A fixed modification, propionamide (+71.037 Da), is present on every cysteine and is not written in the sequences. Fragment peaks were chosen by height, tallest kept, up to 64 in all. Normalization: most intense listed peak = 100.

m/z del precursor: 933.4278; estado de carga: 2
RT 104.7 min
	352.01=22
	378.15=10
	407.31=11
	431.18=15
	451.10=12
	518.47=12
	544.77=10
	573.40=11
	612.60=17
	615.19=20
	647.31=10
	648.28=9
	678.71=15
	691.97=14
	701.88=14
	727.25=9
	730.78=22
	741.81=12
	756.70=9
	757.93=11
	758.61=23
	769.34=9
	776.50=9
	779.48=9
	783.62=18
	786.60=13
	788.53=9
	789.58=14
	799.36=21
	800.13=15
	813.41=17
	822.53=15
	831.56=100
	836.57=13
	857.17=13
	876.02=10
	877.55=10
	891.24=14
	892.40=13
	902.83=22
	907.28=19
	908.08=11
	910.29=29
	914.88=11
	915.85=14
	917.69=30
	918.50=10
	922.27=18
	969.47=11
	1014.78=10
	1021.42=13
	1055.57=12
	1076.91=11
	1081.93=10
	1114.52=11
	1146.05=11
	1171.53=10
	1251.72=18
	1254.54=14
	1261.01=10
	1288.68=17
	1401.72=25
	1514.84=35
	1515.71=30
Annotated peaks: {"y4": 612.60, "y6 +SS": 786.60, "y10": 1251.72, "b7": 789.58, "b8 +Q": 917.69, "b11 +YSS": 1254.54, "b12 +F": 1401.72, "b13 +L": 1514.84, "b14²⁺ +F": 831.56, "b8 M+1": 918.50, "b13 M+1": 1515.71}
Leading candidate: M(+15.99)RDPVSSQYSSFLFW
Estimated confidence: 99%
Alternative assignments: nothing close
Molecular formula: C86H120N20O25S
Mass error: -2.3 ppm
Intensity explained: 30%
Protein's organism: Homo sapiens
Cleavage: one end was not made by the enzyme

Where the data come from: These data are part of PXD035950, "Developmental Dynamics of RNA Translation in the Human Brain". Source species: Homo sapiens. Sample details: material: neurons. Proteolysis: trypsin. The fragmentation method was CID, and the measurements were made on LTQ Orbitrap Velos. Fragments were measured at unit resolution, so match them within 0.5 m/z.